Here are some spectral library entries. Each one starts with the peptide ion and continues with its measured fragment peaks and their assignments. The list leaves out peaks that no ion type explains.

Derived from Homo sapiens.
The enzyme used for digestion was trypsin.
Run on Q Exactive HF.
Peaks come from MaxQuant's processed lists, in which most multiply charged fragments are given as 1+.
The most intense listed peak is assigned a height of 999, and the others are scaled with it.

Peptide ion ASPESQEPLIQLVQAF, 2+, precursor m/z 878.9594
159.0766	187	b2
166.0862	999	y1
228.1329	554	a3
237.1219	284	y2
347.1710	391	y3-H2O
365.1846	149	y3
582.2567	182	b6-H2O
729.3017	380	b7
939.4330	248	b9
1052.5243	137	b10
1180.5762	286	b11
1293.6431	132	b12
Estimated confidence: very strong